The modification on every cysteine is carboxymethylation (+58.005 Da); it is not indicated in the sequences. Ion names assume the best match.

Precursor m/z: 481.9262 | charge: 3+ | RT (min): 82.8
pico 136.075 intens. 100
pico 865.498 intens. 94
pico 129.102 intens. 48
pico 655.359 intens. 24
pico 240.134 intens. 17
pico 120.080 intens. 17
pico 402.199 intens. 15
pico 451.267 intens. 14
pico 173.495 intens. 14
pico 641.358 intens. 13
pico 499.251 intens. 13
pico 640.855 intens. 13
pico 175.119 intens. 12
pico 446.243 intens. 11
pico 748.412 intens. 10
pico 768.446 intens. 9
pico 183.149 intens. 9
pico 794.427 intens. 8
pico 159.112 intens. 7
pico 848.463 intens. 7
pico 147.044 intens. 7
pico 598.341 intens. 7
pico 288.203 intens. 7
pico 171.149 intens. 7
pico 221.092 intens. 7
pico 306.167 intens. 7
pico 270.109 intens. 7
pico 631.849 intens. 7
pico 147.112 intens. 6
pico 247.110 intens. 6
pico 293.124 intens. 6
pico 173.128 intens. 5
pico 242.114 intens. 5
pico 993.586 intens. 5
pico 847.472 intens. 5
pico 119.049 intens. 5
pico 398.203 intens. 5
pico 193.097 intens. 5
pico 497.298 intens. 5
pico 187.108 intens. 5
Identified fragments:
136.075 → Imm-Y
865.498 → y7
655.359 → y5
120.080 → Imm-F
451.267 → y3
641.358 → y11(2+) iso1
640.855 → y11(2+)
175.119 → y1
768.446 → y6
848.463 → y7-17
598.341 → y4
288.203 → y2
221.092 → b2
631.849 → y11-18(2+)
993.586 → y8
193.097 → a2
497.298 → y8(2+)
Plausible peptides:
- YGTEKPLGFYIR, confident, 99%
PTMs: none | Formula: C69H102N16O18 | Precursor mass error: +0.7 ppm | Bonds covered: 10 of 11 | Organism: Homo sapiens | Stretches of unproven order: T3-E4

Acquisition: Organism of origin: Homo sapiens. For digestion, trypsin was used. These spectra were measured on Orbitrap Fusion.